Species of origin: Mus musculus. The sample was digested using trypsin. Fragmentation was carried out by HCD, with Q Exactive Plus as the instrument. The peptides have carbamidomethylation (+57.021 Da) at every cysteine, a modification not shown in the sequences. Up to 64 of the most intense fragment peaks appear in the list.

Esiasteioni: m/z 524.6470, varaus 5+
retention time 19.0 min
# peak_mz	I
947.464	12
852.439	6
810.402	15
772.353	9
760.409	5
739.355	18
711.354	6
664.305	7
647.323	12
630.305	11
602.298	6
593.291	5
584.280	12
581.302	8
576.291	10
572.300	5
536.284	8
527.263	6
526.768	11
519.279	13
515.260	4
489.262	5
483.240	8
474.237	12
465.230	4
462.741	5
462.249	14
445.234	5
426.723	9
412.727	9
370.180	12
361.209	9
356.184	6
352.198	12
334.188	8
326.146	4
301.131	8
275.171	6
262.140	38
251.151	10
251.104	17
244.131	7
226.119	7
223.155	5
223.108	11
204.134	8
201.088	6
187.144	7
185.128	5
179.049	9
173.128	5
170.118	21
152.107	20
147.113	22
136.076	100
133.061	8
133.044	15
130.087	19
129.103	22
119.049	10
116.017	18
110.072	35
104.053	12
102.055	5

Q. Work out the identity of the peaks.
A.
y(1) +K	147.113
y(2) +D	262.140
y(3) +V	361.209
y(4) +T	462.249
y(5) +G	519.279
y(7) +YQ	810.402
y(8) +H	947.464
y(8)++	474.237
y(9)++ +K(+86.04)	581.302
b(2) +YS	251.104
b(5) +THL	602.298
b(6) +H	739.355
b(6)++	370.180
b(7) +L	852.439
b(7)++	426.723
b(9)++ +AE	526.768
b(10)++ +D	584.280
y(1)-H2O	129.103
y(1)-NH3	130.087
y(2)-H2O	244.131
y(4)-NH3	445.234
y(6)-NH3	630.305
y(8)-H2O++	465.230
y(9)-H2O++	572.300
a(2)	223.108
internal LA	185.128
internal AE	201.088
internal HL-CO	223.155
internal HL	251.151
internal HY	301.131
internal STH	326.146
internal K(+86.04)H	352.198
internal MK(+86.04)H	483.240
internal THLH	489.262
internal K(+86.04)HY	515.260
Imm-E	102.055
Imm-M	104.053
Imm-H	110.072
Imm-C(cam)	133.044
Imm-Y	136.076

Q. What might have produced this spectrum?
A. YSTHLHLAEDCMK(+86.04)HYQGTVDK
Confidence: probable, 90%

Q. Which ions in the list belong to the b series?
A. b2, b5, b6, b7, b9 and b10.